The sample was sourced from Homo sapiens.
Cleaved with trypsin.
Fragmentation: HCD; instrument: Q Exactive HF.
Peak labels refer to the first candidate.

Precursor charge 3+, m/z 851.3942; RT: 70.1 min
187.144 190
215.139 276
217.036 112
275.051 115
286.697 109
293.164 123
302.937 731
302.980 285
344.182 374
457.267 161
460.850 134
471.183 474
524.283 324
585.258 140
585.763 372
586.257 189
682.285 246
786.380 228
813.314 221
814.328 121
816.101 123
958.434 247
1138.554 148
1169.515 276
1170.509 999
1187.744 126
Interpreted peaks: y10 1170.509, int(PGNSD) 471.183, b3 344.182, y10++ 585.763, y4 524.283, y21++ 1169.515, b2 215.139, y8 958.434, y6 786.380, a2 187.144, b4 457.267, b11 1138.554
Peptide call: TLEIPGNSDPNMIPDGDFN[+0.9840]SYVR, probability 0.90
Modifications: deamidation on N19 | Chemical formula: C110H166N28O40S | Theoretical neutral mass: 2551.1537 Da | Error: +2.8 ppm | Share of listed intensity explained: 59% | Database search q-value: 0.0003 | Order taken from the database: T1-L2, P5-N11, M12-I13, P14-D15, G16-D17, F18-N19, S20-R23